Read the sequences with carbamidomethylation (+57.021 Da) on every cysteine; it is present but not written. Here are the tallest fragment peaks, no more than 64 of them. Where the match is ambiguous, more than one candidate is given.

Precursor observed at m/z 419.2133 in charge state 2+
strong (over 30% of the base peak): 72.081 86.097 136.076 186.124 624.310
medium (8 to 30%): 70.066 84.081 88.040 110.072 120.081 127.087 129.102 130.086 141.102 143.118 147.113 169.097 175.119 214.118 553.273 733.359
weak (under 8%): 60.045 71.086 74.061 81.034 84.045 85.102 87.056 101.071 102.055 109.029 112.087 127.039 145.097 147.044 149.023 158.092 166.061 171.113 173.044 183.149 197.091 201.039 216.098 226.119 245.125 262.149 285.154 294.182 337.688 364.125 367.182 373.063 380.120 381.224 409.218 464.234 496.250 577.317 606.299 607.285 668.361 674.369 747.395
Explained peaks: 60.045 imm. S; 72.081 imm. V; 87.056 a1; 112.087 imm. R-NH3; 120.081 imm. F; 143.118 int. VA-CO; 158.092 y1-NH3; 171.113 int. VA; 175.119 y1; 186.124 a2; 197.091 b2-NH3; 214.118 b2; 216.098 int. AGS; 245.125 y2-NH3; 262.149 y2; 285.154 b3; 409.218 y3; 496.250 y4; 553.273 y5; 606.299 y6-H2O; 607.285 y6-NH3; 624.310 y6
First choice: NVAGSFSR (very high, 99%)
PTMs: none
Theoretical neutral mass: 836.4141 Da
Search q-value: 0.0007
Source protein: Rhoptry-associated protein 1 (PF3D7_1410400, Q8ILZ1)
Organism: Plasmodium falciparum
Order not fixed by the main ion series: N1-V2

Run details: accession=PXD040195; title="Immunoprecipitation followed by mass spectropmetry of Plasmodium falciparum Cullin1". The origin of the sample is Plasmodium falciparum 3D7. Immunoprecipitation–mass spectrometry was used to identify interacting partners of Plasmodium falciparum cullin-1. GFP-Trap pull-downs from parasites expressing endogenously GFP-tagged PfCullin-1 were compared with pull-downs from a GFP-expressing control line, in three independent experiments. Conditions of this sample: material: parasite lysate (asexual erythrocytic stages); genotype: GFP-expressing control; treatment: GFP-Trap immunoprecipitation; time: asynchronous culture; medium: RPMI 1640-albumax with human erythrocytes; extract: GFP-Trap eluate, in-gel tryptic digest. Enzyme: trypsin. MS instrument: Q Exactive HF | fragmentation: HCD.